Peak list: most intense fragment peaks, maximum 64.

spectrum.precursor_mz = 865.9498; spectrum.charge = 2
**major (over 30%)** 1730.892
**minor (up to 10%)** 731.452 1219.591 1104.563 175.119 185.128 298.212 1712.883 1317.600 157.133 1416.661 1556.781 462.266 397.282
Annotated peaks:
175.119 → y1 +R
462.266 → y4 +SSI
731.452 → y6 +IR
1104.563 → y9 +EED
1219.591 → y10 +D
185.128 → b2 +AI
298.212 → b3 +I
397.282 → b4 +V
1556.781 → b14
1317.600 → y11-NH3
1416.661 → y12-NH3
157.133 → a2
1730.892 → precursor
Proposed sequence: AIIVDDEEDIRSSIR - 99%
Mods: none | Monoisotopic mass: 1729.8846 Da | Precursor error: +0.2 ppm | From protein: Putative signal transduction response regulator, receiver domain (NVIE_0132, A0A060HFD6) | Protein positions: 142-156 | Protein's organism: Nitrososphaera viennensis | Stretches of unproven order: A1-I2, E7-D9, I10-R11, S12-I14

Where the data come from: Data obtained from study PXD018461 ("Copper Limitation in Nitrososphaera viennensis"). Origin (species): Nitrososphaera viennensis EN76. Sample details: strain: EN76; material: cells; treatment: copper limitation (TETA chelator); time: 13 days; extract: TRIzol protein extract. Digestion: trypsin. For these measurements the instrument was Q Exactive Plus. These are deconvoluted peaks, so an ion of higher charge, the precursor included, can appear at its 1+ m/z.